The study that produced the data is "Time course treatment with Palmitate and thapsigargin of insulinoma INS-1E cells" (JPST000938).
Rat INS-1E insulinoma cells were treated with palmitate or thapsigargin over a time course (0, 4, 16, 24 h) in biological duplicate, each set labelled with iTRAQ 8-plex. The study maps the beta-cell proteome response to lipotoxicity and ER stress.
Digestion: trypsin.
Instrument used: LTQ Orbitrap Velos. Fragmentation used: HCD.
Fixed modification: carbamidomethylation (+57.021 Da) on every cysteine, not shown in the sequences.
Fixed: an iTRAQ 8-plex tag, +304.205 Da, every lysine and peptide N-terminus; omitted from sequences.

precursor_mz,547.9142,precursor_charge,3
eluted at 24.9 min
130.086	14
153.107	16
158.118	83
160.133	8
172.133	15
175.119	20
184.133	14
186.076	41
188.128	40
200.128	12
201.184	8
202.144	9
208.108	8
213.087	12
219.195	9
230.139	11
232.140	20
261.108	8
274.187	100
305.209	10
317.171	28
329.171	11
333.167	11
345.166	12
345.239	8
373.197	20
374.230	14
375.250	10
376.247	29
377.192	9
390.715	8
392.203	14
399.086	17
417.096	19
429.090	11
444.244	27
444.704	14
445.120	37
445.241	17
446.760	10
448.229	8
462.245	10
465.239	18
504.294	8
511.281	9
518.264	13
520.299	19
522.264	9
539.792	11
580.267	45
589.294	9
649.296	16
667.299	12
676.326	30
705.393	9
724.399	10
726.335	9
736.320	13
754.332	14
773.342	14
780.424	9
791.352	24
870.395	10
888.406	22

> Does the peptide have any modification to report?
No modification to report.

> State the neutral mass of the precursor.
That works out to 1640.721 Da: (m/z − 1.00728) × 3.

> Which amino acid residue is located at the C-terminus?
Arginine [R].

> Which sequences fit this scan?
1. CDSSPDSAEDVR [very high, 99%]

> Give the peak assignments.
175.119 = y1, 274.187 = y2, 305.209 = whole tag, 444.704 = y8++, 465.239 = b1, 580.267 = b2, 589.294 = y5, 649.296 = b3-H2O, 667.299 = b3, 676.326 = y6, 726.335 = a4, 736.320 = b4-H2O, 754.332 = b4, 773.342 = y7-H2O, 791.352 = y7, 870.395 = y8-H2O, 888.406 = y8

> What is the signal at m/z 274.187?
The identity of the m/z 274.187 peak is y2: the last 2 residues (VR), charge 1+.

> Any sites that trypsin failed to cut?
Missed sites: 0.